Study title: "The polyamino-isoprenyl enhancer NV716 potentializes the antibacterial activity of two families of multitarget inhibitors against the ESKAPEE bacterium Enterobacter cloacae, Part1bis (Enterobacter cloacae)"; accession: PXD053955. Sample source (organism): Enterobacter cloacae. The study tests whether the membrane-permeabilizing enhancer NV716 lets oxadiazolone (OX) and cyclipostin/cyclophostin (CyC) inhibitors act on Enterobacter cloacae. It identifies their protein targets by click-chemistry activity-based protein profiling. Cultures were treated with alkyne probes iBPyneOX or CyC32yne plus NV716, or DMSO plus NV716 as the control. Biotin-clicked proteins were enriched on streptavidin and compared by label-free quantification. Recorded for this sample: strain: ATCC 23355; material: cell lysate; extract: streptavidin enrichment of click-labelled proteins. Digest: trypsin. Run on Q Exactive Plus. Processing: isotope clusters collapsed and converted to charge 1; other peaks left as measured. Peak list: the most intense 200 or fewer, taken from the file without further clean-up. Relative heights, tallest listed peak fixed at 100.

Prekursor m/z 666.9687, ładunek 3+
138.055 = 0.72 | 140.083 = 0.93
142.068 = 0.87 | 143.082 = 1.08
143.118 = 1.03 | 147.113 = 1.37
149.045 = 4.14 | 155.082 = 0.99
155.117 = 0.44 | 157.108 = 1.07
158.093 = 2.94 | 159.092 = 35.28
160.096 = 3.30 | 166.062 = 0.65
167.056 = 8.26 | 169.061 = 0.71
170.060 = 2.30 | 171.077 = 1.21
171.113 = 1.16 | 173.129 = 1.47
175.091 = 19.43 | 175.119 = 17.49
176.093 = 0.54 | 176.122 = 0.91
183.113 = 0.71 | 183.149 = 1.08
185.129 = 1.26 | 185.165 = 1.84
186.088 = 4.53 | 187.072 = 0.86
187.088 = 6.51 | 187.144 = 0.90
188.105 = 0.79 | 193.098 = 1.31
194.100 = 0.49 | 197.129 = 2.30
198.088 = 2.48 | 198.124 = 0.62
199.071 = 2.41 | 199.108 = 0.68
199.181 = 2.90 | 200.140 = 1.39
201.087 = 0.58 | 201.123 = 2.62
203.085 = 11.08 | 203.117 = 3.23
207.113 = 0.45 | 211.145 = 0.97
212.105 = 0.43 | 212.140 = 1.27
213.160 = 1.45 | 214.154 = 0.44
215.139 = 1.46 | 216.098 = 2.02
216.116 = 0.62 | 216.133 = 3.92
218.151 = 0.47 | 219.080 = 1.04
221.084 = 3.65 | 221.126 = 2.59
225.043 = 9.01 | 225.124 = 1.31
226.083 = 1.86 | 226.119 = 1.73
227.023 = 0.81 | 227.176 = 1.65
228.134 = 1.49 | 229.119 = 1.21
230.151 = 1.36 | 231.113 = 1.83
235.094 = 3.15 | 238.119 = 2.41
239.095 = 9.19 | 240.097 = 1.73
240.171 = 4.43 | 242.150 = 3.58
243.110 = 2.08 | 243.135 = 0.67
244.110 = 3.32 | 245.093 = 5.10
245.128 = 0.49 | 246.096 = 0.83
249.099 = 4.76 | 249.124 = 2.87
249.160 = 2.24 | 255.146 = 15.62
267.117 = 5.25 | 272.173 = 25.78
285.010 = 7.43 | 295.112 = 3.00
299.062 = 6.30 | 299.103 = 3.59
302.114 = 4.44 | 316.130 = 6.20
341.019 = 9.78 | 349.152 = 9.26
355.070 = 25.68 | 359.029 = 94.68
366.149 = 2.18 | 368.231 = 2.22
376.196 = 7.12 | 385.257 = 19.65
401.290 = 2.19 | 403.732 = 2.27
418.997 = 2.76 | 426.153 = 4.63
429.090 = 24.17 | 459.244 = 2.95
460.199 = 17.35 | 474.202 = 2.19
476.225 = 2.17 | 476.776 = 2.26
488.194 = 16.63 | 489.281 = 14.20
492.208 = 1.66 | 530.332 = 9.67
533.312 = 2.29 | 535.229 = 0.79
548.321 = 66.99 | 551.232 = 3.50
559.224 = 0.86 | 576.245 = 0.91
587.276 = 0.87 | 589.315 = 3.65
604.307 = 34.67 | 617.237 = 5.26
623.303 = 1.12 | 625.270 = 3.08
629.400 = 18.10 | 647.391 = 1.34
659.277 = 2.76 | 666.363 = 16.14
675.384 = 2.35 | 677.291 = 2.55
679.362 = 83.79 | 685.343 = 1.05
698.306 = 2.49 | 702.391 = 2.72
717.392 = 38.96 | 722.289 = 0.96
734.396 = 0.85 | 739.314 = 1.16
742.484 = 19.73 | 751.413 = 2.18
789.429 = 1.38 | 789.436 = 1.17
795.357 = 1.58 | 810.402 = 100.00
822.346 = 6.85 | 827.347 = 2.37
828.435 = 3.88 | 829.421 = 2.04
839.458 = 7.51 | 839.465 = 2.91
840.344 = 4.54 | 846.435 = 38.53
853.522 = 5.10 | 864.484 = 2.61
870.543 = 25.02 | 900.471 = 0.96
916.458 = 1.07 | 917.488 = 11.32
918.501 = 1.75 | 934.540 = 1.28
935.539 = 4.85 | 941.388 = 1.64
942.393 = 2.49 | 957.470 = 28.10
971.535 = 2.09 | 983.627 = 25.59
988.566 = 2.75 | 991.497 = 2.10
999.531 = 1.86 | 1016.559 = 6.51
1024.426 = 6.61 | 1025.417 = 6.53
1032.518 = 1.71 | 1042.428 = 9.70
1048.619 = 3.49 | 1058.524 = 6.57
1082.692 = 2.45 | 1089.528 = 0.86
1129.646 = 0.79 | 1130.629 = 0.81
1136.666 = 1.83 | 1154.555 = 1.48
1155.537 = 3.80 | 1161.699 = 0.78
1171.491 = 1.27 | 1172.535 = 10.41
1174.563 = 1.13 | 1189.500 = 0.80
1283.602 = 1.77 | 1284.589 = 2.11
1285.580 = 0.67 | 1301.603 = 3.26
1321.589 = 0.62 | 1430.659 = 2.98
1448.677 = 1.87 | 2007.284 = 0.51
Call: AMYGQFENTFMMYLPR, probability 99%
Modifications: none
Precursor mass error: +0.2 ppm
Share of listed intensity explained: 36%
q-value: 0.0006
Observed mass: 1997.884 Da
Order taken from the database: A1-M2, G4-Q5
Peak labels: 157.108 = y1-18 | 158.093 = y1-17 | 175.091 = a2 | 175.119 = y1 | 176.093 = a2 isotope | 176.122 = y1 isotope | 203.085 = b2 | 255.146 = y2-17 | 272.173 = y2 | 349.152 = YGQ internal | 366.149 = b3 | 368.231 = y3-17 | 385.257 = y3 | 426.153 = MMY internal | 492.208 = FENT internal | 548.321 = y4 | 551.232 = b5 | 679.362 = y5 | 810.402 = y6 | 827.347 = b7 | 941.388 = b8 | 957.470 = y7 | 1024.426 = b9-18 | 1042.428 = b9 | 1058.524 = y8 | 1154.555 = y9-18 | 1155.537 = y9-17 | 1171.491 = b10-18 | 1189.500 = b10 | 1283.602 = y10-18 | 1284.589 = y10-17 | 1301.603 = y10 | 1430.659 = y11-18 | 1448.677 = y11